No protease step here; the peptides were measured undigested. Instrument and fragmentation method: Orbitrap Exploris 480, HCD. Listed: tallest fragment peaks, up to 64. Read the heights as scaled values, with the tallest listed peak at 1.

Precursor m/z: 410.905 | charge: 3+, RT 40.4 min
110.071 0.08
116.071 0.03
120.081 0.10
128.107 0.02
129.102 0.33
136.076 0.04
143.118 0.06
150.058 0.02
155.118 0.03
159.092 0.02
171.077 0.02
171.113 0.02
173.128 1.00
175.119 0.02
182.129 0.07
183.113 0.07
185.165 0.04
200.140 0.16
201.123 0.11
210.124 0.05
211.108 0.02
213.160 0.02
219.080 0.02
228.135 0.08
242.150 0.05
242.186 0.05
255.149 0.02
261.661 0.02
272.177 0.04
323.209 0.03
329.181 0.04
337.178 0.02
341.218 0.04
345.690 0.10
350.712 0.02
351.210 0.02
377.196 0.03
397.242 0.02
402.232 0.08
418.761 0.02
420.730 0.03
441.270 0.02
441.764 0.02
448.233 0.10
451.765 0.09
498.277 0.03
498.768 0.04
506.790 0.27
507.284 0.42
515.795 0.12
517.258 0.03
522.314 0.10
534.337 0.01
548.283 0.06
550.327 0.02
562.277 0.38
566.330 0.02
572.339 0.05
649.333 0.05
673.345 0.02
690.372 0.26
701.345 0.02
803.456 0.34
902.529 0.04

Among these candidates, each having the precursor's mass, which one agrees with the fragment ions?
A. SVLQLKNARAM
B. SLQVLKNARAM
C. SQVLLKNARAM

B; SLQVLKNARAM. Matched b and y ions per candidate: 9 for A, 14 for B and 9 for C.

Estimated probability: 99%
Fragment ions: y1 +M at 150.058, y3 +RA at 377.196, y4 +A at 448.233, y5 +N at 562.277, y6 +K at 690.372, y6^2 at 345.690, y7 +L at 803.456, y7^2 at 402.232, y8 +V at 902.529, y8^2 at 451.765, y9^2 +Q at 515.795, y10^2 +L at 572.339, b2 +SL at 201.123, b3 +Q at 329.181, y6-17 at 673.345, y6-17^2 at 337.178, y9-17^2 at 507.284, b2-18 at 183.113, a2 at 173.128, internal-VL-28 at 185.165, internal-QV-28 at 200.140, internal-VL at 213.160, internal-QV at 228.135, internal-LQ at 242.150, internal-LK at 242.186, internal-LQV at 341.218